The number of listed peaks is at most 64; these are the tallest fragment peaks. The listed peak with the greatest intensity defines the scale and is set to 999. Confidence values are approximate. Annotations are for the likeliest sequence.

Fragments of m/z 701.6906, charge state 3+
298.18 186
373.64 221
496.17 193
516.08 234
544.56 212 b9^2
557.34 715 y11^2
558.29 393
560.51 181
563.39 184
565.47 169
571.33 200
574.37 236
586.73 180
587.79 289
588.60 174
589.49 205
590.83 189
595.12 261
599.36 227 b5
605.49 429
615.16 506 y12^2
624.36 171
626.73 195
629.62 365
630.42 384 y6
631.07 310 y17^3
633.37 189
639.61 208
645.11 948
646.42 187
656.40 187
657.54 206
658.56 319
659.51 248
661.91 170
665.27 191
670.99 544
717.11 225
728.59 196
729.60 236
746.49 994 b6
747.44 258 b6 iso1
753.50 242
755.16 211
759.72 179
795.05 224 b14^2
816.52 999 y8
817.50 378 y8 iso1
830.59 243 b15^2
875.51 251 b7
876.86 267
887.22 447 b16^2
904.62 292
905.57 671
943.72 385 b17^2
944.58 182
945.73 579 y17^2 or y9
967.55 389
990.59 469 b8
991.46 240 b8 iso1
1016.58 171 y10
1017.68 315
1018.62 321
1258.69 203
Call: LVSQK(+43.01)FEDPAEGEDALIAK (0.80) / (+43.01)-LVSQKFEDPAEGEDALIAK (0.10)
Same sequence; the site is what is uncertain.
Protein: V-type proton ATPase catalytic subunit A (LOC780589, A0A3B6SRR2) | Protein positions: 640-658 | Precursor neutral mass: 2102.050 Da

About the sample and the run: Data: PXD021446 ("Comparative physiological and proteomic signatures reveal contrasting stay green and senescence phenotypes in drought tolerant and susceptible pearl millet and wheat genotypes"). The study covers Triticum aestivum and [Pennisetum] glaucum subsp. monodii. The sample: extract: total protein, SDS-PAGE pre-fractionated, in-gel tryptic digest. The proteins had been digested by trypsin. Setup: LTQ Orbitrap Elite, CID. Fragment masses are of low resolution, good to about 0.5 m/z.